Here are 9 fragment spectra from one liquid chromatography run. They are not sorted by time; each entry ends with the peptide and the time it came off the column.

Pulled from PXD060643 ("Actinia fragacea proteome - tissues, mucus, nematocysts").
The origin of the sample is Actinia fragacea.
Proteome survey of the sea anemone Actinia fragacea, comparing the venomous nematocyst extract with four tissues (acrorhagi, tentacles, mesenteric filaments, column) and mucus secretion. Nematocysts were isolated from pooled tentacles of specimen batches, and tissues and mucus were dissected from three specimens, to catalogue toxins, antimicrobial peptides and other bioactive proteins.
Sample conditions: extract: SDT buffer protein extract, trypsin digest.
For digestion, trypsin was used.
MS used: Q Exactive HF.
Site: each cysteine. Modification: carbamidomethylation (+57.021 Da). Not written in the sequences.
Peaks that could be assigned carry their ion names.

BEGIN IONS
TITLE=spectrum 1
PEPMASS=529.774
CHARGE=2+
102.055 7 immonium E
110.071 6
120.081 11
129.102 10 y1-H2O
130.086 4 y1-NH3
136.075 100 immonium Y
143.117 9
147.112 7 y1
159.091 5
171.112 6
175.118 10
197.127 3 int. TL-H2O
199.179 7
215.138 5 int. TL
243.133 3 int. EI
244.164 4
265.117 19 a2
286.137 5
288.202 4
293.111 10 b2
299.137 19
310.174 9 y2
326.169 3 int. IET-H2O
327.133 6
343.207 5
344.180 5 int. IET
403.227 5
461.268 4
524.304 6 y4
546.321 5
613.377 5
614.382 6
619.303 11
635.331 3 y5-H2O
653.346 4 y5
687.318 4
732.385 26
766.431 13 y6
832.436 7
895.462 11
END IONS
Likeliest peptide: YEIETLYK, probability 99%
RT (min): 41.9

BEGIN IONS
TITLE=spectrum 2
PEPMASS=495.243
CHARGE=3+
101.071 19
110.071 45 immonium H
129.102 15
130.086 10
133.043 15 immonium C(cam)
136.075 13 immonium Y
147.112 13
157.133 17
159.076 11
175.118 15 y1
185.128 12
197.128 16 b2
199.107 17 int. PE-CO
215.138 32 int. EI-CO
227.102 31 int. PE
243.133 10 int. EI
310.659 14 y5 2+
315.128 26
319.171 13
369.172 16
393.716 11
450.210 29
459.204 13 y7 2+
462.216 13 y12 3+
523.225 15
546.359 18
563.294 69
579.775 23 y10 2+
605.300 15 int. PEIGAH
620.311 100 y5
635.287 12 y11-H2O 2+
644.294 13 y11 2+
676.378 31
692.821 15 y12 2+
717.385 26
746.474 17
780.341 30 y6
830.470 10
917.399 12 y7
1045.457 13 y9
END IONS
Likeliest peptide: VPEIGAHCPAYNR, probability 99%
RT (min): 24.0

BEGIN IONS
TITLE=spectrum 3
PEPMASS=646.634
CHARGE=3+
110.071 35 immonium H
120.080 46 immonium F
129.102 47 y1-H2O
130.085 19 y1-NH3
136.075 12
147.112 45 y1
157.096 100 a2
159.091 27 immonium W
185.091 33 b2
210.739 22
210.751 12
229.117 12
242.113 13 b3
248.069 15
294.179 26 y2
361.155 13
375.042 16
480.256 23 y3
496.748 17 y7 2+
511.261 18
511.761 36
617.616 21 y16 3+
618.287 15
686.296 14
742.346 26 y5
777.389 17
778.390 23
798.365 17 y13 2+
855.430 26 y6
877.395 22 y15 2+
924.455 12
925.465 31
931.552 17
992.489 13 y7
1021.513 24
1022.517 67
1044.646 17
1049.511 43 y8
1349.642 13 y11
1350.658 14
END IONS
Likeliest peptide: SPGTDMSNVGHLFDWFK, probability 99%
RT (min): 74.1

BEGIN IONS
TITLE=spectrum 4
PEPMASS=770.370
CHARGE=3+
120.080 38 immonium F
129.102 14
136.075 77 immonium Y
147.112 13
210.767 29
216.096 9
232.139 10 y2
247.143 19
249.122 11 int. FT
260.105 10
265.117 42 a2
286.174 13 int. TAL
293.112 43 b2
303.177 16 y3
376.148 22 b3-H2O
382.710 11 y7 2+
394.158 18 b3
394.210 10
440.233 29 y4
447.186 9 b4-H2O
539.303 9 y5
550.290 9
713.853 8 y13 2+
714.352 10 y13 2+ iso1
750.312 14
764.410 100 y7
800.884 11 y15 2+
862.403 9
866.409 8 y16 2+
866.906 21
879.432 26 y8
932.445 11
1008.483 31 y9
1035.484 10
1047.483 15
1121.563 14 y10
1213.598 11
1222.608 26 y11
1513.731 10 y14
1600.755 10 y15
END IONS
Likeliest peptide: YETALMSSGFTLEDPQVHAGR, probability 99%
RT (min): 54.6

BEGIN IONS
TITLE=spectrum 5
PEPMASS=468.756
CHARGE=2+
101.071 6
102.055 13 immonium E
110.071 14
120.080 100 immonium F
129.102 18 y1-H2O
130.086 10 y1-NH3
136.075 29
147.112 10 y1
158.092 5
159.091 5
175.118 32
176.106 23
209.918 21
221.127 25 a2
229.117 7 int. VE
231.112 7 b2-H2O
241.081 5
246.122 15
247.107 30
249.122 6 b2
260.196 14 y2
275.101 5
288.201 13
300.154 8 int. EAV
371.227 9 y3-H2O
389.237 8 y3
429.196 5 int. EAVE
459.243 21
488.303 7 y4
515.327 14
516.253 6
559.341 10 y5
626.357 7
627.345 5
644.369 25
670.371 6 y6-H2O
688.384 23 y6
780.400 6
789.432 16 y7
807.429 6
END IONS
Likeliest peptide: FTEAVELK, probability 99%
RT (min): 30.3

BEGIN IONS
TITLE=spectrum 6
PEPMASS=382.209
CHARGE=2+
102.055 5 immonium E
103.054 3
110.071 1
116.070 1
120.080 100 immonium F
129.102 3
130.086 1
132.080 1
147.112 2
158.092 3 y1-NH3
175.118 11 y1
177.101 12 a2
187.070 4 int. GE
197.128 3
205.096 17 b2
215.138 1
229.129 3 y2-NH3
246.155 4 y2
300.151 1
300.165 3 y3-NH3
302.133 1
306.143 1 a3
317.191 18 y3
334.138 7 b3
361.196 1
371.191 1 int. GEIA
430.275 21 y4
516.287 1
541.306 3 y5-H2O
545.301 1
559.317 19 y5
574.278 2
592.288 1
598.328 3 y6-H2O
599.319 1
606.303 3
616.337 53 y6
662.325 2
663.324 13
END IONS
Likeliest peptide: FGEIAAR, probability 99%
RT (min): 21.1

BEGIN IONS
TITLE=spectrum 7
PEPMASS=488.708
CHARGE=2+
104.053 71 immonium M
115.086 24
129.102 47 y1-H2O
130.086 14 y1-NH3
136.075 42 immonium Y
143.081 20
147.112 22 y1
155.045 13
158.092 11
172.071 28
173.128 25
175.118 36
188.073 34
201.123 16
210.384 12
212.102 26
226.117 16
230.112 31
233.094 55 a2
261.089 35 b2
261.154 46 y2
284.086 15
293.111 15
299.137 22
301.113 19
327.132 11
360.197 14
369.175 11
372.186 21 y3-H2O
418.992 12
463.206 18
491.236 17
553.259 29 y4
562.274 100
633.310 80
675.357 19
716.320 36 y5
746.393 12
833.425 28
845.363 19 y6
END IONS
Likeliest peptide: MEYYENK, probability 99%
RT (min): 16.8

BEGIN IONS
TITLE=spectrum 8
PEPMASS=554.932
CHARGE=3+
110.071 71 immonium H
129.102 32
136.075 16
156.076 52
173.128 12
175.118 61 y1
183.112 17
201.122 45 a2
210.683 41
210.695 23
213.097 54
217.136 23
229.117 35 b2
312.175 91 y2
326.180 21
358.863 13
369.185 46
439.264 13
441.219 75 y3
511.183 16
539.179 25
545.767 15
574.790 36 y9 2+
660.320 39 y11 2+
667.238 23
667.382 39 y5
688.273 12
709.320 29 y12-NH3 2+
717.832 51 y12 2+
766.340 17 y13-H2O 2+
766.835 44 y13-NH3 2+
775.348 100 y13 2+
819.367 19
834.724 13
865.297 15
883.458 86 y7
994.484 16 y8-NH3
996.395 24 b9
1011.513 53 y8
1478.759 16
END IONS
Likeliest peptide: IDDGNHQSELIEHR, probability 99%
RT (min): 17.5

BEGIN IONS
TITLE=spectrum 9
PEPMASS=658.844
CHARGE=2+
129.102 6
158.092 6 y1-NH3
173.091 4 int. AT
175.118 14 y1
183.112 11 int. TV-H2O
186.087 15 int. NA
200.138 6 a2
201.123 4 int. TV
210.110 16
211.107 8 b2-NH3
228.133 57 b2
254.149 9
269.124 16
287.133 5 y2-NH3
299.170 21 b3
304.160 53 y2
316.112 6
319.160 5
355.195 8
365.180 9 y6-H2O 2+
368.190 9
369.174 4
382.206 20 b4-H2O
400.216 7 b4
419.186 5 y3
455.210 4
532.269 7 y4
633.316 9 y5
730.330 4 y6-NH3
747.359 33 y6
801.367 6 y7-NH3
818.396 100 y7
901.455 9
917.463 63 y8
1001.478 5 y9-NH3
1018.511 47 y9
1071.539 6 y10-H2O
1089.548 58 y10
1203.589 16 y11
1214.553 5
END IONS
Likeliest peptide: INATVANTIDER, probability 99%
RT (min): 30.7